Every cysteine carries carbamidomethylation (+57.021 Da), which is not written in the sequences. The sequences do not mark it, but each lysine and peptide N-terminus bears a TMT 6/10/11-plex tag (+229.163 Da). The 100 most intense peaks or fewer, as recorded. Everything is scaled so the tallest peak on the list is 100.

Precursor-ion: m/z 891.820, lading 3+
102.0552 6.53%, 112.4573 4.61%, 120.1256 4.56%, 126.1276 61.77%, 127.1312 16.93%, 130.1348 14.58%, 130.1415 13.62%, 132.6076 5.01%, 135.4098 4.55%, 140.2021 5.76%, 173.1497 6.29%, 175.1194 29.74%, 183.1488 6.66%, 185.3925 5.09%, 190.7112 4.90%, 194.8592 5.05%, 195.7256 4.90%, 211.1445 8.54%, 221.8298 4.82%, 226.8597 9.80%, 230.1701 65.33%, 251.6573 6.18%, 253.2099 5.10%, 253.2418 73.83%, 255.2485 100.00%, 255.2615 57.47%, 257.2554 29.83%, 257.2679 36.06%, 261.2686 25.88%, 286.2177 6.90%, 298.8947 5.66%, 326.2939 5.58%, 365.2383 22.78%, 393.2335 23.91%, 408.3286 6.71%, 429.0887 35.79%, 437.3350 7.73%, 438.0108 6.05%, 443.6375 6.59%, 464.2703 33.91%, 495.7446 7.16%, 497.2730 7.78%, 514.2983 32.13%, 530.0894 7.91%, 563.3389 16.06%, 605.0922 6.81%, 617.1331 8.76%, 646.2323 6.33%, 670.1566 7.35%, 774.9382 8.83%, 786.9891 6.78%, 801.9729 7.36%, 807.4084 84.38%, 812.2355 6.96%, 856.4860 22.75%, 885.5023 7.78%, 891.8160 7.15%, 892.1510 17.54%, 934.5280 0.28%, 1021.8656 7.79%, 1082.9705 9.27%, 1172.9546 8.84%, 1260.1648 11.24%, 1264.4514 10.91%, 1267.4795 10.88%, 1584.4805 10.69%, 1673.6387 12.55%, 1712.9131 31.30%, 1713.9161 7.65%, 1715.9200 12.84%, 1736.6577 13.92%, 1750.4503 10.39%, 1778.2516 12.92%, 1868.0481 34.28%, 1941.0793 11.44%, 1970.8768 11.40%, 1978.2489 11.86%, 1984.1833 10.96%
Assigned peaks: 102.0552 -> E immonium, 126.1276 -> reporter, 127.1312 -> reporter, 130.1348 -> reporter, 130.1415 -> reporter, 175.1194 -> y1, 230.1701 -> intact tag, 365.2383 -> a1, 393.2335 -> b1, 464.2703 -> b2, 497.2730 -> y4-NH3, 514.2983 -> y4, 563.3389 -> b3, 807.4084 -> b5, 856.4860 -> y8, 885.5023 -> y14 2+, 891.8160 -> precursor 3+, 892.1510 -> precursor 3+ M+1
Peptide candidates:
1. YAVEDPLAEENKGSVVPIER (0.90)
Modifications: only the fixed ones; Chemical formula: C113[13C]8H195N27[15N]2O38; Theoretical neutral mass: 2672.4427 Da; Bonds covered: 8 of 19; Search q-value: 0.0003; Source protein: BAAT/Acyl-CoA thioester hydrolase C-terminal domain-containing protein (A0A3Q2E071); Protein positions: 76-95; Species: Cyprinodon variegatus; Neutral mass: 2672.438 Da; Residues whose order the peaks leave open: E4-D5, L7-K12, G13-V16, P17-E19

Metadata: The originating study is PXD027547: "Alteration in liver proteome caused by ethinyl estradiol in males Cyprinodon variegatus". The specimen is from Cyprinodon variegatus. Conditions of this sample: run type: fraction series; material: liver; sex: male; TMT mix: 5 ethinyl estradiol 100 ng/L pools and 5 solvent control (DMSO) pools; time: 7 days exposure. The peptides come from proteins digested with trypsin. Measurements were performed with LTQ Orbitrap Elite as the instrument.